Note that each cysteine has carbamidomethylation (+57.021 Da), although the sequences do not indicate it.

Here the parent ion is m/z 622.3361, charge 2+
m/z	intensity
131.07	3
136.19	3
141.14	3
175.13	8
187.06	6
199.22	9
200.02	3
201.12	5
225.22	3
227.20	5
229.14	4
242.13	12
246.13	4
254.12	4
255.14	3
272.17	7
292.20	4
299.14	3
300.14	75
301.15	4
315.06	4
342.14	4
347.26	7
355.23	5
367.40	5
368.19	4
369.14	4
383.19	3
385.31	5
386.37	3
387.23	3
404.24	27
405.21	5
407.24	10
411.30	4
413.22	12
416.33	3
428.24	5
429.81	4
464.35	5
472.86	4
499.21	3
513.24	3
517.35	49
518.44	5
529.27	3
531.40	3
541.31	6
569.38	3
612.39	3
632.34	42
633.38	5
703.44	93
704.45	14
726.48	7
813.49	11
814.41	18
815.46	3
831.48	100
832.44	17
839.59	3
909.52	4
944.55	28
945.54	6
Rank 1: ADILQADIGTAR - 0.99
Calculated monoisotopic mass: 1242.6568 Da; Precursor error: +0.7 ppm; Share of listed intensity explained: 80%; Backbone bonds with an ion: 10 of 11; Observed mass: 1242.658 Da; Residues the ladder does not order: A1-D2
Fragment annotation: 175.13 (y1), 187.06 (b2), 229.14 (y2-NH3), 246.13 (y2), 272.17 (a3), 300.14 (b3), 347.26 (y3), 385.31 (a4), 387.23 (y4-NH3), 404.24 (y4), 405.21 (y4 isotope), 407.24 (y8-H2O++), 413.22 (b4), 513.24 (a5), 517.35 (y5), 518.44 (y5 isotope), 529.27 (y10++), 541.31 (b5), 612.39 (b6), 632.34 (y6), 633.38 (y6 isotope), 703.44 (y7), 704.45 (y7 isotope), 813.49 (y8-H2O), 814.41 (y8-NH3), 815.46 (y8-NH3 isotope), 831.48 (y8), 832.44 (y8 isotope), 944.55 (y9), 945.54 (y9 isotope)

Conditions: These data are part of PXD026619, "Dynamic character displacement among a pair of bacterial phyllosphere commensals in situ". Species listed for the study: Rhizobium sp. Leaf68 and Sphingomonas sp. Leaf257. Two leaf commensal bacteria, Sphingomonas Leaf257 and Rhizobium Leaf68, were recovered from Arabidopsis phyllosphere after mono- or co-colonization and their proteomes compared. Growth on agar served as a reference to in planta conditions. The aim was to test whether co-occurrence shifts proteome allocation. The peptides result from digestion with trypsin. Precursors were fragmented using HCD; instrument: Orbitrap Fusion. Fragment m/z values are accurate only to about 0.5.